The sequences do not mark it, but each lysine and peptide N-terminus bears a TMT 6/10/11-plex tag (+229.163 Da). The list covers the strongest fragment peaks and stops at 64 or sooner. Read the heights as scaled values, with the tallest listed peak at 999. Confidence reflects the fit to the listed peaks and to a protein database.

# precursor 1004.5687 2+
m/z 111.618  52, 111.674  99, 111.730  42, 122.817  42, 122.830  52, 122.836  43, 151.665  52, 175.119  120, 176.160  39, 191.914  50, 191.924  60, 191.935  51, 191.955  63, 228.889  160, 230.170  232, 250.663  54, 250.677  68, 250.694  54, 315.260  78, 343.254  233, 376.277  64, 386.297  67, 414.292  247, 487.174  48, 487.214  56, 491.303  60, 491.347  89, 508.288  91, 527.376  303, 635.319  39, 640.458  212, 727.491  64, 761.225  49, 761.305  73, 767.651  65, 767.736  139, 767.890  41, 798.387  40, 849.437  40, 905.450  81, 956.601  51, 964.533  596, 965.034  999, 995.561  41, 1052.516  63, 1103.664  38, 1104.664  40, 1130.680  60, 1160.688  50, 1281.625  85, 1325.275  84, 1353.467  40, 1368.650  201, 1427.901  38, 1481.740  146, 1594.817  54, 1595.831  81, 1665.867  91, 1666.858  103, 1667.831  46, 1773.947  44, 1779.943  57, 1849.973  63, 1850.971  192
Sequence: LALISGTAFGPGGEGYIR, probable
Modifications: only the fixed ones
Theoretical neutral mass: 2007.0992 Da
Error: +11.8 ppm
Stretches of unproven order: G6-A8, P11-E14, G15-I17
Peak annotations:
y1	175.119
tag ion	230.170
a1	315.260
b1	343.254
a2	386.297
b2	414.292
y4	508.288
b3	527.376
b4	640.458
b5	727.491
y9	905.450
b8	956.601
precursor-18^2+	995.561
y10	1052.516
b9	1103.664
b9 iso1	1104.664
b10	1160.688
y13	1281.625
y14	1368.650
y15	1481.740
y16	1594.817
y16 iso1	1595.831
y17	1665.867
y17 iso1	1666.858

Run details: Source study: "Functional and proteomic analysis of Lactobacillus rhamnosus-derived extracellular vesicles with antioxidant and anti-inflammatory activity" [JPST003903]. This sample is of Lacticaseibacillus rhamnosus origin. Sample details: strain: BS-Pro-8 (KCTC 15876BP); material: bacterial vesicles (extracellular vesicles and cell-derived vesicles, pooled); method: TMT 6-plex, nano-LC C18, Orbitrap Exploris 480; tmt channels: extracellular vesicles and cell-derived vesicles. The proteins underwent trypsin digestion. Fragmentation mode: HCD.